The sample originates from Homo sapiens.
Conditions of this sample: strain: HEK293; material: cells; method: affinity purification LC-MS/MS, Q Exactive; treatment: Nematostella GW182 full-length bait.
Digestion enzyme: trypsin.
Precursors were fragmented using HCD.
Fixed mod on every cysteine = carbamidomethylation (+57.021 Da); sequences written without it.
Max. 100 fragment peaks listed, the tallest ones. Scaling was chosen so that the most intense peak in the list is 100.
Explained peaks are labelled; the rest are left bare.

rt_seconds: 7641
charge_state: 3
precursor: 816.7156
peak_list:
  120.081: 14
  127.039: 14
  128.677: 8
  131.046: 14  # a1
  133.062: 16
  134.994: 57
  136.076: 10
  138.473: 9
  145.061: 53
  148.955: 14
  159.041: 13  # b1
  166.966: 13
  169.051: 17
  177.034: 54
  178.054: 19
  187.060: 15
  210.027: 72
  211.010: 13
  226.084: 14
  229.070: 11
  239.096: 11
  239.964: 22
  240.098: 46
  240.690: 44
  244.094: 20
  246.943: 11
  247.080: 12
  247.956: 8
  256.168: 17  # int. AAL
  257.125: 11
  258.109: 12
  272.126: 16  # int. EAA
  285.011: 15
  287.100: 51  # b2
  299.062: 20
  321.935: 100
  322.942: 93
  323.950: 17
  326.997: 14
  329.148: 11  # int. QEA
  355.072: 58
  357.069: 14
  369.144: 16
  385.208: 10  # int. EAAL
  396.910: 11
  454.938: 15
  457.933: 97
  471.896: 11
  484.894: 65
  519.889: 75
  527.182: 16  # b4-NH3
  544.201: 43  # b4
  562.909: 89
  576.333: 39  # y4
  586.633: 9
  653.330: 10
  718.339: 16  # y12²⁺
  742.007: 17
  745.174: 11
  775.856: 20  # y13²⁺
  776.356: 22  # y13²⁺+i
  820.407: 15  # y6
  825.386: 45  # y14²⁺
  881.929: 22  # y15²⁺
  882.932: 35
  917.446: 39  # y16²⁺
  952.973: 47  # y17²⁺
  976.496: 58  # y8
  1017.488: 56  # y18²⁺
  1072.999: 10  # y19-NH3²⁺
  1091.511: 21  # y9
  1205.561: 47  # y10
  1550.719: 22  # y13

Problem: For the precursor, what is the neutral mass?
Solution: M = (m/z − 1.00728) × 3 = 2447.125 Da.

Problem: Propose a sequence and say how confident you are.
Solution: [+43.0058]-DQQEAALVDMVNDGVEDLRCK
Confidence in the match: confident

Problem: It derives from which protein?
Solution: Glutathione S-transferase P (GSTP1, P09211), residues 83 to 103.

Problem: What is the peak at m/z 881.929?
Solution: The m/z 881.929 peak is y15²⁺, meaning the last 15 residues (LVDMVNDGVEDLRCK), charge 2+.

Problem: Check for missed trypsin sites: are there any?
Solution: After R19; 1 in total.